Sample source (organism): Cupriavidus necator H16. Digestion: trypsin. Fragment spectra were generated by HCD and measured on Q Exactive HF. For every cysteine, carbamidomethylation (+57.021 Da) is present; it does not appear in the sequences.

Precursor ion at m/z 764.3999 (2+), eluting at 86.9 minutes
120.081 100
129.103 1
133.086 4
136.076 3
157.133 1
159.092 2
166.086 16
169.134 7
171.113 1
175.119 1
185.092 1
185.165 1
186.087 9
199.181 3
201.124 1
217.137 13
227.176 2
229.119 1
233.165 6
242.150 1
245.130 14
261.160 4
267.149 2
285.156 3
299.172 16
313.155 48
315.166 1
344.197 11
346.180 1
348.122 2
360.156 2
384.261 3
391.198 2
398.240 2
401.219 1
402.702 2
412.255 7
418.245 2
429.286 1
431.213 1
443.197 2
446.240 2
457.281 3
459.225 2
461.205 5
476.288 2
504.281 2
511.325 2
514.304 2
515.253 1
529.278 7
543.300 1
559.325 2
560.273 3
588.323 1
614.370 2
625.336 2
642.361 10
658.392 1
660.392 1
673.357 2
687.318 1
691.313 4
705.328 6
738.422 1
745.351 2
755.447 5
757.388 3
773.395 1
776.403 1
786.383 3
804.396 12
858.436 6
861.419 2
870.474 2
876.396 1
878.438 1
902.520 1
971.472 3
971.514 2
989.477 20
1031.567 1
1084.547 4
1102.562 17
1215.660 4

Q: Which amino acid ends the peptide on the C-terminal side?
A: Phenylalanine (F)

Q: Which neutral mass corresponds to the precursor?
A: 1526.785 Da, obtained as 2 × (m/z − 1.00728).

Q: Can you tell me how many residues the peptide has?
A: 13 residues in total.

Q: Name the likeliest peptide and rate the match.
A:
* IMTDPFVGQLIFF, probability 0.99

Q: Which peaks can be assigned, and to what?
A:
m/z 120.081: imm. F
m/z 166.086: y1
m/z 186.087: int GQ
m/z 199.181: int LI-CO
m/z 217.137: a2
m/z 227.176: int LI
m/z 233.165: int IF-CO
m/z 242.150: int QL
m/z 245.130: b2
m/z 261.160: int IF
m/z 285.156: int VGQ
m/z 299.172: int GQL
m/z 313.155: y2
m/z 344.197: int PFV
m/z 346.180: b3
m/z 348.122: int MTD
m/z 360.156: int DPF
m/z 398.240: int VGQL
m/z 401.219: int PFVG
m/z 412.255: int GQLI
m/z 443.197: b4-H2O
m/z 459.225: int DPFV
m/z 461.205: b4
m/z 529.278: int PFVGQ
m/z 642.361: int PFVGQL
m/z 687.318: b6-H2O
m/z 705.328: b6
m/z 776.403: a7
m/z 786.383: b7-H2O
m/z 804.396: b7
m/z 861.419: b8
m/z 971.472: b9-H2O
m/z 989.477: b9
m/z 1084.547: b10-H2O
m/z 1102.562: b10

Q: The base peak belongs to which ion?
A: Peak m/z 120.081 -> imm. F: the immonium ion of phenylalanine.